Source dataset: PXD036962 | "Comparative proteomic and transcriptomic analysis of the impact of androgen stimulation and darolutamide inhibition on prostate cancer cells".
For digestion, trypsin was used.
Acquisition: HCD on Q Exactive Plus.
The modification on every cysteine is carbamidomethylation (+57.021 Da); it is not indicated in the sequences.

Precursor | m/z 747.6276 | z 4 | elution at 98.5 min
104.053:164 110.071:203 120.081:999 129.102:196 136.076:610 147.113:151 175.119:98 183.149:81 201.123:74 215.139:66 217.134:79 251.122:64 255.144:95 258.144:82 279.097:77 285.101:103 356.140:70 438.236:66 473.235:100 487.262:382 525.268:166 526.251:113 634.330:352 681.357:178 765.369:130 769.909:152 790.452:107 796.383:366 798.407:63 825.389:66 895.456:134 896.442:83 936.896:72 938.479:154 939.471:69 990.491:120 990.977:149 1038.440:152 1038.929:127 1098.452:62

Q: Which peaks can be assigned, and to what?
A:
  147.11 y1 +K
  438.24 y3 +YQ
  525.27 y4 +S
  681.36 y6 +GV
  796.38 y7 +D
  895.46 y8 +V
  285.10 b2 +M[+15.9949]H
  356.14 b3 +A
  526.25 b5 +GL
  825.39 b8 +IDA
  938.48 b9 +I
  769.91 b14++
  990.49 b17++ +YYD
  129.10 y1-H2O
  258.14 y2-NH3
  279.10 int. DY
  104.05 immonium M
  110.07 immonium H
  120.08 immonium F
  136.08 immonium Y

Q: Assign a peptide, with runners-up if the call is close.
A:
* M[+15.9949]HAGLIDAIKPFLDYYDLVDGVSYQK 99%

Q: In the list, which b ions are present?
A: b2, b3, b5, b8, b9, b14 and b17.

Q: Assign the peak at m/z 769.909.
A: The signal at m/z 769.909 is annotated b14++: the first 14 residues (MHAGLIDAIKPFLD), charge 2+.

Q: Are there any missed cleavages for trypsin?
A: No.

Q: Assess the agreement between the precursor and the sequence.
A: Calculation gives m/z 747.6269, hence an error of +0.9 ppm.